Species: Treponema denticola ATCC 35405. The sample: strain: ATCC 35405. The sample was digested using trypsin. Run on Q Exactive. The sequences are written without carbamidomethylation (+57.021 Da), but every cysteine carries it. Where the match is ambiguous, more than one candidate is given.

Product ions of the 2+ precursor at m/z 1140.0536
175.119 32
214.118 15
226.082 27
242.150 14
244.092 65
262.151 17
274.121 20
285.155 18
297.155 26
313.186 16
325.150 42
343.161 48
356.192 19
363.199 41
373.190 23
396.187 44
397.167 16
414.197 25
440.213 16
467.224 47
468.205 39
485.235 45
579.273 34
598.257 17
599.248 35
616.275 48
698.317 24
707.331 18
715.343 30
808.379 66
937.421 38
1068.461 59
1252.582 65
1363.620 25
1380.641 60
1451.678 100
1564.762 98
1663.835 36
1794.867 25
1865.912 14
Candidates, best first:
  ENVAAMVLAQIAMETQSETSR (0.99)
Elemental formula: C93H159N27O35S2
Matched intensity: 96%
Bonds covered: 17 of 20
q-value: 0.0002
Taxon: Treponema denticola
Measured neutral mass: 2278.093 Da
Residues whose order the peaks leave open: E1-N2, I11-A12, S17-E18
Fragment ions:
y1	175.119
internal-NV	214.118
b2-H2O	226.082
internal-QI	242.150
b2	244.092
y2	262.151
internal-AAM	274.121
internal-NVA	285.155
internal-LAQ	313.186
b3-H2O	325.150
b3	343.161
internal-NVAA	356.192
y3	363.199
internal-VAAM	373.190
b4-H2O	396.187
b4-NH3	397.167
b4	414.197
b5-H2O	467.224
b5-NH3	468.205
b5	485.235
y5	579.273
b6-NH3	599.248
b6	616.275
b7-NH3	698.317
y6	707.331
b7	715.343
y7	808.379
y8	937.421
y9	1068.461
y11	1252.582
y12-NH3	1363.620
y12	1380.641
y13	1451.678
y14	1564.762
y15	1663.835
y16	1794.867
y17	1865.912